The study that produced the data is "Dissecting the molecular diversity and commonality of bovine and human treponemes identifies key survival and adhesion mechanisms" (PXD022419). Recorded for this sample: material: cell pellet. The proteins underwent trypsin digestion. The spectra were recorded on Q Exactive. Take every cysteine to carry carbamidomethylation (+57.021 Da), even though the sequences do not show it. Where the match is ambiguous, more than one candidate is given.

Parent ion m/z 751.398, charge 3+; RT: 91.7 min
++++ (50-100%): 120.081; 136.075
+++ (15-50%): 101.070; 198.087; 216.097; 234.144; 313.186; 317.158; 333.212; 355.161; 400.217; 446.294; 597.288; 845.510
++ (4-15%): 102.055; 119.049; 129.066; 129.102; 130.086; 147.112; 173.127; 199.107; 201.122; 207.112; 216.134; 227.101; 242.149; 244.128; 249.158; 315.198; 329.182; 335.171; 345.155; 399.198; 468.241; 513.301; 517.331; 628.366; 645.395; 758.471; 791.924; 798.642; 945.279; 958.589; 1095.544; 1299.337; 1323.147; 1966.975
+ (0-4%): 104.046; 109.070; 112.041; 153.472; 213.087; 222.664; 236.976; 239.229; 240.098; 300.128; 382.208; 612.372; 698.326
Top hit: GASFPEQLETAYLSLQAIVSK 99%
Modified residues: none
Intensity explained: 81%
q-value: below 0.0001
Neutral mass: 2251.172 Da
Peak labels:
- a2, 101.070
- imm. E, 102.055
- imm. F, 120.081
- b2, 129.066
- y1-H2O, 129.102
- y1-NH3, 130.086
- imm. Y, 136.075
- y1, 147.112
- internal-LS-CO, 173.127
- b3-H2O, 198.087
- internal-PE-CO, 199.107
- internal-LS, 201.122
- b3, 216.097
- y2-H2O, 216.134
- internal-PE, 227.101
- y2, 234.144
- internal-QL, 242.149
- internal-LQA, 313.186
- y3-H2O, 315.198
- internal-SLQ, 329.182
- y3, 333.212
- b4-H2O, 345.155
- internal-PEQ, 355.161
- internal-SLQA, 400.217
- y4, 446.294
- internal-PEQL, 468.241
- y5, 517.331
- internal-PEQLE, 597.288
- y6-NH3, 628.366
- y6, 645.395
- y7, 758.471
- y8, 845.510
- y9, 958.589